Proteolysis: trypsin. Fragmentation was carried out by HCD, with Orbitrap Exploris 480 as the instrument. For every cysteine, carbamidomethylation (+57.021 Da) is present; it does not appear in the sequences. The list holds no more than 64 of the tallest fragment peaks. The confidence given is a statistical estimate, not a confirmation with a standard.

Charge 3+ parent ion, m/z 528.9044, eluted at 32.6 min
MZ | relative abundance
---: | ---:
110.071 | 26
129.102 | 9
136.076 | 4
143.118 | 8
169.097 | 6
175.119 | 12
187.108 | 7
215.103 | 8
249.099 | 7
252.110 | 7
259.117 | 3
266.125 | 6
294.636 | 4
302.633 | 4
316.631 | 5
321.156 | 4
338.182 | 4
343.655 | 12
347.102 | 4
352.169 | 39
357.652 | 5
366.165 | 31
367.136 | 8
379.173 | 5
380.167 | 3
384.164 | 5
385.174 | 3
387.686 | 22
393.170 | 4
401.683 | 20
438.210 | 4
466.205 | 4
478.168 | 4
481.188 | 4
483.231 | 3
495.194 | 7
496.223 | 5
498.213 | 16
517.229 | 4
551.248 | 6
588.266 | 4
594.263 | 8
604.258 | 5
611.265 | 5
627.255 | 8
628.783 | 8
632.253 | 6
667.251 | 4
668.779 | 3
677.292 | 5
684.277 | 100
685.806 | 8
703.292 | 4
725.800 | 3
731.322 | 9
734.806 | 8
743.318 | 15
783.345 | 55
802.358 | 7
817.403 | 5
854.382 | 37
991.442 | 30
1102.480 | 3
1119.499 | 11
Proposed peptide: VDNHQHAVGECYR (prob. 99%)
PTMs: only the fixed ones
Molecular formula: C65H97N23O22S
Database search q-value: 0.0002
Precursor neutral mass: 1583.691 Da
Residues the ladder does not order: none
Peaks accounted for: 110.071 = Imm-H, 136.076 = Imm-Y, 175.119 = y1, 187.108 = a2, 215.103 = b2, 252.110 = int NH, 266.125 = int HQ, 321.156 = y2-NH3, 338.182 = y2, 347.102 = int GEC, 357.652 = b6-NH3++, 366.165 = b6++, 367.136 = int DNH, 380.167 = int NHQ, 393.170 = b7-NH3++, 401.683 = b7++, 438.210 = a4, 466.205 = b4, 481.188 = y3-NH3, 495.194 = int DNHQ, 496.223 = y8++, 498.213 = y3, 517.229 = int NHQH, 551.248 = y9-H2O++, 594.263 = b5, 627.255 = y4, 628.783 = y10++, 667.251 = y5-NH3, 677.292 = y11-NH3++, 684.277 = y5, 685.806 = y11++, 731.322 = b6, 734.806 = y12-NH3++, 743.318 = y12++, 783.345 = y6, 802.358 = b7, 854.382 = y7, 991.442 = y8, 1102.480 = y9-NH3, 1119.499 = y9